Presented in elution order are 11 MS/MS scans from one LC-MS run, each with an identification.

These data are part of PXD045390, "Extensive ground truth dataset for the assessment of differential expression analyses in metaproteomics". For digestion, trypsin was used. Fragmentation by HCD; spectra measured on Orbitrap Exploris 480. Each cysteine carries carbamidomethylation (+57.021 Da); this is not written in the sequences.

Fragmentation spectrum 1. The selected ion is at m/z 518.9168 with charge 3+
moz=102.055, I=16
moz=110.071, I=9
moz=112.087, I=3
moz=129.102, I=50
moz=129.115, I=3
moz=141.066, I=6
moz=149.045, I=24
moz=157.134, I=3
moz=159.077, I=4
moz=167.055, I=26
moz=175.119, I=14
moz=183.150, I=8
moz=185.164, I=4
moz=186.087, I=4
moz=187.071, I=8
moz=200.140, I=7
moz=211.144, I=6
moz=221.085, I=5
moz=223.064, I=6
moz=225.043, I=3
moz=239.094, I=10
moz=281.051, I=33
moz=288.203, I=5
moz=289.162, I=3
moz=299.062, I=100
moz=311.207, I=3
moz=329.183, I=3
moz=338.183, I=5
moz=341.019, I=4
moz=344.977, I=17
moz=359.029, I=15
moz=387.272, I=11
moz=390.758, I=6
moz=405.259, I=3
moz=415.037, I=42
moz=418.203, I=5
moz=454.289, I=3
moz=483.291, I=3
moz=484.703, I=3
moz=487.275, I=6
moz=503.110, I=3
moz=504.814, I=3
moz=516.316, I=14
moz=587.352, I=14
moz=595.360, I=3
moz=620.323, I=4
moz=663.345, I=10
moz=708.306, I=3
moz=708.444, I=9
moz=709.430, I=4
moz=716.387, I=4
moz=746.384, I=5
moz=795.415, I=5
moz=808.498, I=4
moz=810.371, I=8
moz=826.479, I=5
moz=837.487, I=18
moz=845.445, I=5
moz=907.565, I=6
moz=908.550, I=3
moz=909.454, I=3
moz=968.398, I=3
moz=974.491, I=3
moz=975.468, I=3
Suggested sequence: ADEHKEEEAEVIR
Reliability: confident
Other possibilities: nothing close
Modifications: none
Peak annotations:
m/z 102.055: Imm-E
m/z 110.071: Imm-H
m/z 112.087: Imm-R-NH3
m/z 129.115: Imm-R
m/z 159.077: a2+
m/z 175.119: y1+
m/z 187.071: b2+
m/z 288.203: y2+
m/z 387.272: y3+
m/z 484.703: b8++
m/z 516.316: y4+
m/z 587.352: y5+
m/z 620.323: y10++
m/z 845.445: y7+
m/z 968.398: b8+

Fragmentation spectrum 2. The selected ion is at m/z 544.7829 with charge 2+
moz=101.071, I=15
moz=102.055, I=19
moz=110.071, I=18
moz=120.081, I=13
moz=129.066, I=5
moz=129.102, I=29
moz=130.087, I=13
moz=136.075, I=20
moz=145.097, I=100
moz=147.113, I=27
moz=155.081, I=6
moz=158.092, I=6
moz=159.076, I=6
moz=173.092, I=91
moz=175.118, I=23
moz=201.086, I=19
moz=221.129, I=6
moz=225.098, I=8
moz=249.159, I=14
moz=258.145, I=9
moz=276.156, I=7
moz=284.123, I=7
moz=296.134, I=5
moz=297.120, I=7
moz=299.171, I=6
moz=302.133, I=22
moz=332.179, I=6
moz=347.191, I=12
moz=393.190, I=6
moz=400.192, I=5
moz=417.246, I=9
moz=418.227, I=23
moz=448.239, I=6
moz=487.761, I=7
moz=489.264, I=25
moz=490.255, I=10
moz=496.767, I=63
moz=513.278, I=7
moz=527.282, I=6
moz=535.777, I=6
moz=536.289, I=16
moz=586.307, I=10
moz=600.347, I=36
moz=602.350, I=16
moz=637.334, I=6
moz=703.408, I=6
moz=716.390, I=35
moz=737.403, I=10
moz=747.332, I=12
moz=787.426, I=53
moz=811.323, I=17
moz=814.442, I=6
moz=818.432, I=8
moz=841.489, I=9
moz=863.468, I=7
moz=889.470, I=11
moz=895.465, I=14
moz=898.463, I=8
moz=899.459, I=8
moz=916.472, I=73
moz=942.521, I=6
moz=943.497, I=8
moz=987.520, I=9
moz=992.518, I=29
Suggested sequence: TAEANLAAAEK
Reliability: confident
Other possibilities: nothing close
Modifications: none
Peak annotations:
m/z 102.055: Imm-E
m/z 129.102: y1-H2O+
m/z 130.087: y1-NH3+
m/z 145.097: a2+
m/z 147.113: y1+
m/z 155.081: b2-H2O+
m/z 173.092: b2+
m/z 201.086: int AE
m/z 258.145: y2-H2O+
m/z 276.156: y2+
m/z 284.123: b3-H2O+
m/z 299.171: int ANL
m/z 302.133: b3+
m/z 347.191: y3+
m/z 418.227: y4+
m/z 489.264: y5+
m/z 535.777: precursor-H2O++
m/z 602.350: y6+
m/z 716.390: y7+
m/z 787.426: y8+
m/z 898.463: y9-H2O+
m/z 899.459: y9-H2O+ isotope
m/z 916.472: y9+
m/z 987.520: y10+
Probable second peptide in the scan: NREIM[+15.9949]GATNPANADEGTIRK/4 at m/z 544.27, with b3+ 400.192, b4+ 513.278, y6+ 703.408, y7+ 818.432, y8+ 889.470

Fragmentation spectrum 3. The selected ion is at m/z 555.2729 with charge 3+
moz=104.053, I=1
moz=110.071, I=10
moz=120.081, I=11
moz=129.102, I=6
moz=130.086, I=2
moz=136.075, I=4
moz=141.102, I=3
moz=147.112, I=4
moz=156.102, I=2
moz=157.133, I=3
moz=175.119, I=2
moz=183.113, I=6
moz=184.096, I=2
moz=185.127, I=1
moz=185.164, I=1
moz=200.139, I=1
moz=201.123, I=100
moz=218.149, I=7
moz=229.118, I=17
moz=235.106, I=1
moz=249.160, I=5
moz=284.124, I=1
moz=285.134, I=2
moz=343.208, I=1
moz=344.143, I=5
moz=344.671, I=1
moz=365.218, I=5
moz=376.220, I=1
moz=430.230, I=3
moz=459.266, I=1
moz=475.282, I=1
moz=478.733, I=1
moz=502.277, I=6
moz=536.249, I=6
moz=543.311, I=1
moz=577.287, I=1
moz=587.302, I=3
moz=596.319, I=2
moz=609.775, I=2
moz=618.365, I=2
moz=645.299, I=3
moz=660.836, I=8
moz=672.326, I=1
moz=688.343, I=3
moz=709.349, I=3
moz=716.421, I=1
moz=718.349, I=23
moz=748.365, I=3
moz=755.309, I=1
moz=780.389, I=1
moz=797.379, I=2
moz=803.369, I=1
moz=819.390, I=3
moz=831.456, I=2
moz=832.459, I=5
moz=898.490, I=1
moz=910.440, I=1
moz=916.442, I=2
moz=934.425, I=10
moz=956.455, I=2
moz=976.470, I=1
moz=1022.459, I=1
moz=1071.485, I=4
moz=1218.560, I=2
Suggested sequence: DLDFTRLDADHFAK
Reliability: confident
Other possibilities: nothing close
Modifications: none
Peak annotations:
m/z 110.071: Imm-H
m/z 120.081: Imm-F
m/z 129.102: y1-H2O+
m/z 130.086: y1-NH3+
m/z 147.112: y1+
m/z 183.113: y3++
m/z 200.139: y2-H2O+
m/z 201.123: a2+
m/z 218.149: y2+
m/z 229.118: b2+
m/z 285.134: int HF
m/z 344.143: b3+
m/z 344.671: y6++
m/z 365.218: y3+
m/z 502.277: y4+
m/z 587.302: y10++
m/z 660.836: y11++
m/z 688.343: y6+
m/z 709.349: y12-H2O++
m/z 718.349: y12++
m/z 748.365: b6+
m/z 803.369: y7+
m/z 916.442: y8+
m/z 976.470: b8+

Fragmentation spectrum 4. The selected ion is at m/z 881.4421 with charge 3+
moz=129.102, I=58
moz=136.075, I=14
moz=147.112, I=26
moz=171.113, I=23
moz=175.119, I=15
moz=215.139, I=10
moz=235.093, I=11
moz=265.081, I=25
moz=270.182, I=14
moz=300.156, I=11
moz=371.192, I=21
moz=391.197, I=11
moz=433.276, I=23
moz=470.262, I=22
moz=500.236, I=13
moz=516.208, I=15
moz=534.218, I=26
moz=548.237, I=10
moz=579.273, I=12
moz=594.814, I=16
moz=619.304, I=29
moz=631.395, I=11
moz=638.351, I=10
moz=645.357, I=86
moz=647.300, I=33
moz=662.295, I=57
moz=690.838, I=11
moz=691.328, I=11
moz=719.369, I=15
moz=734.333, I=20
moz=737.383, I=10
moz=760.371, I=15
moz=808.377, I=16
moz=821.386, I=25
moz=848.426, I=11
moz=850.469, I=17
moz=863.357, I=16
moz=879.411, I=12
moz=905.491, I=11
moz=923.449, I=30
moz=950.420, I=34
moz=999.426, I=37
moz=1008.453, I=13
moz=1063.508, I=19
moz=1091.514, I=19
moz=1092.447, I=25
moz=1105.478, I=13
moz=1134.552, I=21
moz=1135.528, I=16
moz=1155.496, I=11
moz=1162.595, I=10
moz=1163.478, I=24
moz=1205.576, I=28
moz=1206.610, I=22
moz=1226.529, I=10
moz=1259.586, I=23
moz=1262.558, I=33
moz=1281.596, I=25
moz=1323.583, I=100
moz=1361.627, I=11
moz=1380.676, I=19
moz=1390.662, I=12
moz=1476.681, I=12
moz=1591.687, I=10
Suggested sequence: VAVAEPAPAVETALPAM[+15.9949]EATQSSTER
Reliability: confident
Other possibilities: nothing close
Modifications: oxidation on M17
Peak annotations:
m/z 171.113: b2+
m/z 175.119: y1+
m/z 270.182: b3+
m/z 300.156: int VAE
m/z 371.192: int AVAE
m/z 470.262: b5+
m/z 516.208: int PAM[+15.9949]EA
m/z 579.273: y5+
m/z 638.351: b7+
m/z 662.295: y12++
m/z 808.377: y7+
m/z 879.411: y8+
m/z 1008.453: y9+
m/z 1155.496: y10+
m/z 1226.529: y11+
m/z 1259.586: y12-CH4SO+
m/z 1323.583: y12+

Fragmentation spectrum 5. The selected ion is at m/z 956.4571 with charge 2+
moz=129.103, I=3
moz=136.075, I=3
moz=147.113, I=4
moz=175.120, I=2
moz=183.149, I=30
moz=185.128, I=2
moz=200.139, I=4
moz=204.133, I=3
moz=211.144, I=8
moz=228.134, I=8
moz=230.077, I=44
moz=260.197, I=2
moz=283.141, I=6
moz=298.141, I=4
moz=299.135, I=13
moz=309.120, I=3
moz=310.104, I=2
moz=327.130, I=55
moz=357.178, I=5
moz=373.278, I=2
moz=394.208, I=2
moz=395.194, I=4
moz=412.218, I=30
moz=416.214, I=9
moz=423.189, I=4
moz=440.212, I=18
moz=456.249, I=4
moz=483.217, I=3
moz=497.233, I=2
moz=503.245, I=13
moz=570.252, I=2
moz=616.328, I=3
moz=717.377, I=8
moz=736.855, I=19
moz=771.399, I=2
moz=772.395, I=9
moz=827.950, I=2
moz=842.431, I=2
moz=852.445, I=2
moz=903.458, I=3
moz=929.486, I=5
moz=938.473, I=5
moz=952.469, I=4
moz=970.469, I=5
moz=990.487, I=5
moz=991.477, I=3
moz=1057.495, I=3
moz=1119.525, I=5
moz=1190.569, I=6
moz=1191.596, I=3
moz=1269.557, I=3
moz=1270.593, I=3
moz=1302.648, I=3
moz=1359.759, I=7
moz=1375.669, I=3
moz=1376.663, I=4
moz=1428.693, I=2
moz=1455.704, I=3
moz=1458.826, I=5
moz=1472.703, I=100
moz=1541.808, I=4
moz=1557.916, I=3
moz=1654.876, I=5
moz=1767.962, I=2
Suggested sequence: DNPIPGQAESWTISPDGK
Reliability: confident
Other possibilities: nothing close
Modifications: none
Peak annotations:
m/z 129.103: y1-H2O+
m/z 147.113: y1+
m/z 183.149: int PI-CO
m/z 204.133: y2+
m/z 211.144: int PI
m/z 230.077: b2+
m/z 283.141: int PGQ
m/z 299.135: a3+
m/z 309.120: b3-H2O+
m/z 310.104: b3-NH3+
m/z 327.130: b3+
m/z 412.218: a4+
m/z 416.214: y4+
m/z 423.189: b4-NH3+
m/z 440.212: b4+
m/z 483.217: int PGQAE
m/z 503.245: y5+
m/z 570.252: int PGQAES
m/z 616.328: y6+
m/z 717.377: y7+
m/z 736.855: y14++
m/z 903.458: y8+
m/z 990.487: y9+
m/z 1119.525: y10+
m/z 1190.569: y11+
m/z 1472.703: y14+

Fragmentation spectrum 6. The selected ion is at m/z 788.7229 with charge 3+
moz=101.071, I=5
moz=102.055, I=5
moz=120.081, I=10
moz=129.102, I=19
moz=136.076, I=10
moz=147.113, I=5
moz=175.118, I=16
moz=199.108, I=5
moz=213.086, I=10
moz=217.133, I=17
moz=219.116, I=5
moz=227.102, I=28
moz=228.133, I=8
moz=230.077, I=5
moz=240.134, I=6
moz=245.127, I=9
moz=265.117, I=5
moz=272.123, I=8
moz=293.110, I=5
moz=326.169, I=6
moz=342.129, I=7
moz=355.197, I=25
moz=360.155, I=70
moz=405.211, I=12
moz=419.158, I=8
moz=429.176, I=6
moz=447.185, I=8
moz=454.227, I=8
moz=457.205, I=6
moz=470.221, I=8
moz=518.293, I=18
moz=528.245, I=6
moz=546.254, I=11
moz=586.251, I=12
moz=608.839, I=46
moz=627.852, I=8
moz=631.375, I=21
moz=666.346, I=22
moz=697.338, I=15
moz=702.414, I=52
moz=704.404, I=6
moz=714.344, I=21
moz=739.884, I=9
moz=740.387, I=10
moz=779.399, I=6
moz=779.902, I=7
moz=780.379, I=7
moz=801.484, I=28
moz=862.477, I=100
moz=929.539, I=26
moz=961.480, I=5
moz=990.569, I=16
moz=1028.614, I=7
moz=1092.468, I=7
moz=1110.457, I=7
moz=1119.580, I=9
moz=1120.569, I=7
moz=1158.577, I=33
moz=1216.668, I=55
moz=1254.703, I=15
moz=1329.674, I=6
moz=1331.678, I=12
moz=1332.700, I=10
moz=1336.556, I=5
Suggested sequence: EYATVEGDTGSPEVQVAILTER
Reliability: probable
Other possibilities: nothing close
Modifications: none
Peak annotations:
m/z 101.071: Imm-Q
m/z 102.055: a1+
m/z 136.076: Imm-Y
m/z 175.118: y1+
m/z 265.117: a2+
m/z 293.110: b2+
m/z 326.169: int PEV
m/z 405.211: y3+
m/z 447.185: b4-H2O+
m/z 454.227: int PEVQ
m/z 518.293: y4+
m/z 546.254: b5-H2O+
m/z 627.852: y11++
m/z 631.375: y5+
m/z 702.414: y6+
m/z 801.484: y7+
m/z 929.539: y8+
m/z 1028.614: y9+
m/z 1110.457: b11+
m/z 1254.703: y11+
m/z 1336.556: b13+

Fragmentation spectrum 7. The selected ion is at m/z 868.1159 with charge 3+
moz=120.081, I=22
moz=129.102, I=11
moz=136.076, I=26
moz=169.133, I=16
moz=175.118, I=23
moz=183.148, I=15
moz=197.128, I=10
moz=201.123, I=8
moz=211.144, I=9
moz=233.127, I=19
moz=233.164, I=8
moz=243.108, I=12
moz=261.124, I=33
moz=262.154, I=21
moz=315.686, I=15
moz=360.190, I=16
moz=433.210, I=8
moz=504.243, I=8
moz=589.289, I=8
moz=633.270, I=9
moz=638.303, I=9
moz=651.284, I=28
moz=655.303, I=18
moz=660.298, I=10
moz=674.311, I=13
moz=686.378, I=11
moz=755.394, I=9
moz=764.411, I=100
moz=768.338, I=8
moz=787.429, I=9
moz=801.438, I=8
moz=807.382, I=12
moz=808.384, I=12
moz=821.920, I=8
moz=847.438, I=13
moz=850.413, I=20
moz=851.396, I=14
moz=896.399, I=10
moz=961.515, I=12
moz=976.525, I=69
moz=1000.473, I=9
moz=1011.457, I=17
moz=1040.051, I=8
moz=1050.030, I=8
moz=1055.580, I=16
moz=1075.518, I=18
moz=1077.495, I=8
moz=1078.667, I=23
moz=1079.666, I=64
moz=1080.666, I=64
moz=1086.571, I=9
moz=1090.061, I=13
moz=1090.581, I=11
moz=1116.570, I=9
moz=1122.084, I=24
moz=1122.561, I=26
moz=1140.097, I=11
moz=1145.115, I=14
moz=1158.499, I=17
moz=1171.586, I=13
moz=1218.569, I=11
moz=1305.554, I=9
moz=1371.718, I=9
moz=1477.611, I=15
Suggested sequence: YPVGSM[+15.9949]PVIDPSTGEVLVDELGRR
Reliability: probable
Other possibilities: nothing close
Modifications: oxidation on M6
Peak annotations:
m/z 136.076: Imm-Y
m/z 175.118: y1+
m/z 233.127: a2+
m/z 261.124: b2+
m/z 315.686: y5++
m/z 360.190: b3+
m/z 504.243: b5+
m/z 633.270: b6-H2O+
m/z 651.284: b6+
m/z 755.394: y14-H2O++
m/z 764.411: y14++
m/z 821.920: y15++
m/z 976.525: y18++
m/z 1050.030: y19++
m/z 1075.518: b10+
m/z 1090.061: y21-CH4SO++
m/z 1122.084: y21++
m/z 1171.586: y22++

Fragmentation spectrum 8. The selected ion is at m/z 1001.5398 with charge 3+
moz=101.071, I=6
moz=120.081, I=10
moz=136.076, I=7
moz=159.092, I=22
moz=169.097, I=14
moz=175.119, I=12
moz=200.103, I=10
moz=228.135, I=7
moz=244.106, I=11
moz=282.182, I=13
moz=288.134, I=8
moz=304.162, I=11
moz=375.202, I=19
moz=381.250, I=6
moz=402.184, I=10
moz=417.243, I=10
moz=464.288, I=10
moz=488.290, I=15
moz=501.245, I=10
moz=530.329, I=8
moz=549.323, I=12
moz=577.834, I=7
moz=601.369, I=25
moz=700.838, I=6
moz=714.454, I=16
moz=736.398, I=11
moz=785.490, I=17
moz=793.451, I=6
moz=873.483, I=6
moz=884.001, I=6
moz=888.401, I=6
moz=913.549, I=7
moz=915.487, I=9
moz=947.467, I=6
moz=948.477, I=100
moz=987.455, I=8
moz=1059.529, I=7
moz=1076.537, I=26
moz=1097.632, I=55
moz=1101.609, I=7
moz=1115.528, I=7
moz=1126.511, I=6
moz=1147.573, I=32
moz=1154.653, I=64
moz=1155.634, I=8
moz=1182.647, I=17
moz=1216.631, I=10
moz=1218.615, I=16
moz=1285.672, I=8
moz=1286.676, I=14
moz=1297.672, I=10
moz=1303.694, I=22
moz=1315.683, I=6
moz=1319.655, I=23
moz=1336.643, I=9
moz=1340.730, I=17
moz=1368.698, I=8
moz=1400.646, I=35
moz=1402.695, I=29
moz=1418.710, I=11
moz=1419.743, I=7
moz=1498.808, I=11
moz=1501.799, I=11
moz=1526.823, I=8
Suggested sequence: QASLDLPLHAGSIPAIVTAAQPLSEEAFR
Reliability: probable
Other possibilities: nothing close
Modifications: none
Peak annotations:
m/z 101.071: a1+
m/z 120.081: Imm-F
m/z 175.119: y1+
m/z 200.103: b2+
m/z 282.182: int IPA
m/z 381.250: int PAIV
m/z 736.398: b15++
m/z 884.001: b18-H2O++
m/z 948.477: y8+
m/z 1076.537: y9+
m/z 1147.573: y10+
m/z 1218.615: y11+
m/z 1285.672: b13-H2O+
m/z 1286.676: b13-NH3+
m/z 1303.694: b13+
m/z 1319.655: y12+
m/z 1418.710: y13+
m/z 1501.799: precursor++
Probable second peptide in the scan: GWETTGQQVQGYTAGTWGPSQAIALIER/3 at m/z 1002.50, with b2+ 244.106, y2+ 304.162, y3+ 417.243, y4+ 530.329, y5+ 601.369, y6+ 714.454, y7+ 785.490, y8+ 913.549, b9+ 987.455, y10+ 1097.632, y11+ 1154.653, y12+ 1340.730, y14+ 1498.808

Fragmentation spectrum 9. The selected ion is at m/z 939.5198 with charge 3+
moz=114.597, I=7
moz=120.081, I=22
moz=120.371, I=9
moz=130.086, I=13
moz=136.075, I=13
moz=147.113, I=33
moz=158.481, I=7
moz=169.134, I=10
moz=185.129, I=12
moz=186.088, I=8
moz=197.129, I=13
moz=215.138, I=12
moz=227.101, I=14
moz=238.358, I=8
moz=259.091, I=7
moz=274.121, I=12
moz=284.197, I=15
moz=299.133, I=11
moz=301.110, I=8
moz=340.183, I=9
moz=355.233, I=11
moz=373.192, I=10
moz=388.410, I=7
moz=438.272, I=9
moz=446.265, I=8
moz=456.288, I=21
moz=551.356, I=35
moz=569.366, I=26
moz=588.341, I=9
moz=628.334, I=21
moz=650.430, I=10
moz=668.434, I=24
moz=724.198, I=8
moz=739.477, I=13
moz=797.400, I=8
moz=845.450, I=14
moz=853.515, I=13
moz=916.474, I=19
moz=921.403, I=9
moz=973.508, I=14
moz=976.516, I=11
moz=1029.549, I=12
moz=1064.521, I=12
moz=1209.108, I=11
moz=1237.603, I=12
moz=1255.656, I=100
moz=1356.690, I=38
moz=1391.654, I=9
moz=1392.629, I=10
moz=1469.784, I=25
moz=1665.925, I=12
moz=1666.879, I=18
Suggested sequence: ALVATLVANPSNPVLTPEIAEQAAEAVK
Reliability: confident
Other possibilities: nothing close
Modifications: none
Peak annotations:
m/z 130.086: y1-NH3+
m/z 147.113: y1+
m/z 169.134: int PV-CO
m/z 185.129: b2+
m/z 186.088: int AN
m/z 197.129: int PV
m/z 215.138: int TL
m/z 227.101: int PE
m/z 284.197: b3+
m/z 299.133: int NPS
m/z 355.233: b4+
m/z 438.272: b5-H2O+
m/z 446.265: y4+
m/z 456.288: b5+
m/z 551.356: b6-H2O+
m/z 569.366: b6+
m/z 588.341: y6+
m/z 628.334: y12++
m/z 650.430: b7-H2O+
m/z 668.434: b7+
m/z 739.477: b8+
m/z 845.450: y8+
m/z 853.515: b9+
m/z 916.474: y9+
m/z 973.508: y19-H2O++
m/z 1029.549: y10+
m/z 1255.656: y12+
m/z 1356.690: y13+
m/z 1469.784: y14+
m/z 1665.925: y16+

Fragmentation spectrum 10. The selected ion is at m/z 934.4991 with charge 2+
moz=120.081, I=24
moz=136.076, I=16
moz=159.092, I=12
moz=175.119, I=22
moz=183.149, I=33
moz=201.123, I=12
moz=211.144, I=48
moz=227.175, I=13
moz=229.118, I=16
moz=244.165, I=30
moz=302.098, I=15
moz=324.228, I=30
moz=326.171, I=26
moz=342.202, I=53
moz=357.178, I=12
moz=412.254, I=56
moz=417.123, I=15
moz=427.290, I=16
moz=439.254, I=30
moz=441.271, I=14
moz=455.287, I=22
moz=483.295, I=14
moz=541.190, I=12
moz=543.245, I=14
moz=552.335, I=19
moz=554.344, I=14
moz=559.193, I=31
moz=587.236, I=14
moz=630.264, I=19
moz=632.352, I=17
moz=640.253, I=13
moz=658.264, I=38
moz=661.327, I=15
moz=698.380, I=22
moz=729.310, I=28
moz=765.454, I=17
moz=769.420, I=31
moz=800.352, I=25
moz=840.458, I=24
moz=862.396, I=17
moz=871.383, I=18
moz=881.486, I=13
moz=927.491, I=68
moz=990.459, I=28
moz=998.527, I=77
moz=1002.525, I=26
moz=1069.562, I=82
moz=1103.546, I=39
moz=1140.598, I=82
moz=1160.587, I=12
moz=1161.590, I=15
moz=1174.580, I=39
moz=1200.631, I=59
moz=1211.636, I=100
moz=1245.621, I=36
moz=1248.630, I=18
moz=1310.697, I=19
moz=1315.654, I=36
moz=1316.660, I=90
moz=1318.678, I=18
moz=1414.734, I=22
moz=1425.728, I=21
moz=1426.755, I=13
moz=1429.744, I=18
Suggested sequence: LDPLIAAALQDDWALSR
Reliability: confident
Other possibilities: nothing close
Modifications: none
Peak annotations:
m/z 159.092: Imm-W
m/z 175.119: y1+
m/z 201.123: a2+
m/z 229.118: b2+
m/z 324.228: int PLI
m/z 326.171: b3+
m/z 357.178: int LQD
m/z 439.254: b4+
m/z 552.335: b5+
m/z 632.352: y5+
m/z 765.454: b8+
m/z 862.396: y7+
m/z 990.459: y8+
m/z 1103.546: y9+
m/z 1174.580: y10+
m/z 1245.621: y11+
m/z 1316.660: y12+
m/z 1429.744: y13+

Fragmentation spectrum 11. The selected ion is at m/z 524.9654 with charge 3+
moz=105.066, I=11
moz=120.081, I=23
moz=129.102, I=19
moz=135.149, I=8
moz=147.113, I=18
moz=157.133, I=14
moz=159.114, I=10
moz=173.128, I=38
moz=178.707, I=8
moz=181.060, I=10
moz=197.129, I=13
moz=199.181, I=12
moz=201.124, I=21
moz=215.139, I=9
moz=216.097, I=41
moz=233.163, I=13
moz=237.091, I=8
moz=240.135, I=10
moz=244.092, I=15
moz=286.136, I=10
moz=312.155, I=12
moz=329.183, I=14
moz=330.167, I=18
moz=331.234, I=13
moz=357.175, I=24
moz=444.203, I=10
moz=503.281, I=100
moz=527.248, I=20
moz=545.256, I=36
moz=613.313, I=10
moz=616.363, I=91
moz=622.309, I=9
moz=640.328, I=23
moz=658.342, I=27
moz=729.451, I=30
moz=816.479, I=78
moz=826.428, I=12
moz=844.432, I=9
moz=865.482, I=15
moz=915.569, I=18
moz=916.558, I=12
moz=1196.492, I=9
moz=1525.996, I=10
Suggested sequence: SQIDTIVSILGDALK
Reliability: confident
Other possibilities: nothing close
Modifications: none
Peak annotations:
m/z 129.102: y1-H2O+
m/z 147.113: y1+
m/z 173.128: int SI-CO
m/z 197.129: int TI-H2O
m/z 201.124: int SI
m/z 215.139: int TI
m/z 216.097: b2+
m/z 244.092: int GDA
m/z 312.155: b3-NH3+
m/z 329.183: b3+
m/z 330.167: int IDT
m/z 331.234: y3+
m/z 357.175: int QID
m/z 444.203: b4+
m/z 503.281: y5+
m/z 527.248: b5-H2O+
m/z 545.256: b5+
m/z 616.363: y6+
m/z 640.328: b6-H2O+
m/z 658.342: b6+
m/z 729.451: y7+
m/z 816.479: y8+
m/z 826.428: b8-H2O+
m/z 844.432: b8+